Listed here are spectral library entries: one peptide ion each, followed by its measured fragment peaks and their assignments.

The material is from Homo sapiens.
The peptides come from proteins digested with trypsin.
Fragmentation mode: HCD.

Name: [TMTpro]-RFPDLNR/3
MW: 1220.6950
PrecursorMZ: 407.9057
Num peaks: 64
120.081 846 Imm-F
136.062 98
140.082 65
143.118 258
157.072 54
158.092 198 y(1)-NH3
175.119 803 y(1)
183.113 63
185.092 100 int(PD-CO)
201.123 73
212.103 66
213.087 320 int(PD)
215.126 70
217.133 59
227.842 407
231.161 240 b(1)²⁺
238.082 81
255.108 111
259.155 80
261.174 60
272.135 214 y(2)-NH3
288.203 152
289.161 98 y(2)
290.698 57
305.214 67 whole tag
307.666 148 y(5)²⁺
322.241 72
326.171 69 int(PDL)
360.155 98 int(FPD)
374.743 82
385.219 158 y(3)-NH3
388.224 59
402.230 85 p-NH3³⁺
402.245 999 y(3)
410.735 547 b(4)²⁺
416.293 90
444.288 426
500.245 133 y(4)-NH3
517.272 365 y(4)
522.272 156
524.278 91
524.299 78 b(6)²⁺
525.781 89
527.255 55
530.287 149
530.786 383
531.286 461
532.269 57
533.792 275
534.295 343
547.790 61
563.362 113
591.356 288 b(2)-NH3
597.296 100 y(5)-NH3
614.324 838 y(5)
645.355 140
659.326 82
660.326 106
663.336 71
664.338 83
665.343 86
666.343 120
744.365 70 y(6)-NH3
761.392 449 y(6)
Confidence in the match: 99%

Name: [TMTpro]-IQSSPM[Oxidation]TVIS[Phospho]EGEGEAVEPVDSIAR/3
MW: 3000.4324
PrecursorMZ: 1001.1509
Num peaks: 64
169.133 81
173.128 80 int(TV-CO)
175.119 227 y(1)
181.097 67
187.071 120 int(EG)
199.071 48
201.123 47 int(TV)
227.838 49
229.129 69 y(2)-NH3
230.170 50
244.093 49 int(GEG)
245.095 173 int(PM[Oxidation])
246.156 76 y(2)
256.093 48
258.108 63 int(GEA)
264.134 57
284.087 50
284.160 50
305.214 96 whole tag
312.155 134 int(PVD)
328.132 265 int(PM[Oxidation]T-H2O)
342.704 48
346.143 82 int(PM[Oxidation]T)
381.177 57
385.135 46
390.303 94 a(1)
399.187 75 int(PVDS)
418.298 295 b(1)
446.271 504 y(4)
451.319 94
498.218 71
524.276 103
546.356 302 b(2)
561.298 94 y(5)
573.810 112
615.378 55 b(3)-H2O
633.388 258 b(3)
684.282 73
692.425 116 a(4)
702.409 252 b(4)-H2O
720.420 999 b(4)
755.319 52
757.418 891 y(7)
831.421 53
868.451 86 y(8)-H2O
886.461 525 y(8)
900.509 59 b(6)-CH4SO
924.455 46
964.507 130 b(6)
985.529 337 y(9)
1047.545 68 b(7)-H2O
1056.566 375 y(10)
1065.556 155 b(7)
1100.624 73 b(8)-CH4SO
1146.613 73 b(8)-H2O
1164.624 263 b(8)
1185.609 94 y(11)
1242.630 344 y(12)
1277.706 87 b(9)
1371.670 68 y(13)
1428.695 154 y(14)
1626.759 72 y(16)-H3PO4
1739.840 125 y(17)-H3PO4
1740.843 160 y(17)-H3PO4+i
Confidence in the match: 99%

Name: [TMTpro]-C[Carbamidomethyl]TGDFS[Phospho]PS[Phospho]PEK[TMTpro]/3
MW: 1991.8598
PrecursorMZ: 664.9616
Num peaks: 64
120.081 356 Imm-F
122.060 78
136.075 34
139.086 86
167.081 385
195.076 100
199.107 89 int(PE-CO)
208.108 49
227.102 41 int(PE)
227.840 58
230.170 96
233.180 38
236.102 80
265.058 86 int(S[Phospho]P)
286.155 53
305.160 34
305.214 113 whole tag
323.204 37
339.211 259 y(3)²⁺
373.722 41 y(4)-H3PO4²⁺
383.171 49
387.719 71
388.287 65
422.247 52 y(5)-H3PO4²⁺
423.726 47
437.249 42 a(1)
448.245 92
451.319 513 y(1)
456.758 154
465.244 185 b(1)
470.756 45
471.237 75 y(5)²⁺
503.242 113
505.747 34 y(6)-H3PO4²⁺
508.340 55
512.247 222
526.244 34
530.293 62
551.750 53
560.755 159
562.351 96 y(2)-H2O
566.292 91 b(2)
580.361 326 y(2)
593.638 109
599.308 39
599.641 999
623.313 101 b(3)
640.339 47
677.414 542 y(3)
738.339 759 b(4)
746.435 100 y(4)-H3PO4
756.420 46
774.429 264
818.391 83
820.396 54
820.895 60
821.398 101
821.898 115
857.413 59 a(5)
885.407 171 b(5)
912.509 79
954.429 394 b(6)-H3PO4
1120.502 116
1218.480 33 b(8)-H3PO4
Confidence in the match: 99%

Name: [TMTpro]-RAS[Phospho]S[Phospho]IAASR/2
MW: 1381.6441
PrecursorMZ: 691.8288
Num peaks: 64
158.092 22 y(1)-NH3
175.119 73 y(1)
227.842 28
245.124 23 y(2)-NH3
262.150 29 y(2)
333.188 26 y(3)
335.701 16
404.224 51 y(4)
414.209 20
419.293 18
444.288 11
461.314 31 b(1)
504.356 14 a(2)
515.801 16
517.307 37 y(5)
532.351 10 b(2)
563.835 25
572.840 57
576.332 14
578.846 18
579.854 26
581.845 16
584.846 83
585.338 169
586.328 30 y(6)-H3PO4
587.852 17
593.851 999
594.844 16
601.373 40 b(3)-H3PO4
602.856 422
611.862 44
612.823 11
621.828 18
633.834 30
634.327 18
642.839 305 p-H3PO4²⁺
651.845 93
655.350 25
670.394 29
673.361 11
688.404 15
726.387 24
744.397 13
755.484 11
773.491 11
783.477 11
881.453 13 b(5)-H3PO4
990.555 11
1008.524 12
1009.531 17
1012.585 11
1013.543 14
1014.550 20
1015.546 22
1025.556 16
1030.582 15
1031.570 13
1032.573 18
1047.625 19
1057.566 17
1059.568 15
1061.572 16
1128.544 10
1130.553 13
Confidence in the match: 99%

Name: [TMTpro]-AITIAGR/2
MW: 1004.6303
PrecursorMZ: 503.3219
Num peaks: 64
120.081 124
149.045 61
158.092 360 y(1)-NH3
167.055 83
172.108 51
175.119 627 y(1)
185.092 167
185.128 64
187.144 123
197.128 65
213.087 227
215.114 175 y(2)-NH3
215.139 174
227.842 150
229.118 378
230.170 102
232.140 80 y(2)
233.180 51
257.113 363
272.171 164
281.051 51
286.151 169 y(3)-NH3
286.176 74 int(TIA)
299.061 168
303.177 89 y(3)
305.214 174 whole tag
344.976 53
348.256 51 a(1)
370.197 65
376.251 196 b(1)
388.287 51
404.282 61
416.261 79 y(4)
420.241 54
451.319 238
454.251 219
481.308 51
488.260 114
489.335 203 b(2)
517.308 80 y(5)
566.346 208
572.372 147 b(3)-H2O
590.382 439 b(3)
630.393 86 y(6)
636.331 67
637.383 235
701.428 76
703.466 141 b(4)
750.467 149
774.504 111 b(5)
776.473 106
827.472 107
830.484 52
831.481 58
831.525 51 b(6)
833.491 84
843.502 301
844.499 992
845.499 999
848.509 600
850.514 646
851.517 730
872.493 70
875.502 53
Confidence in the match: 99%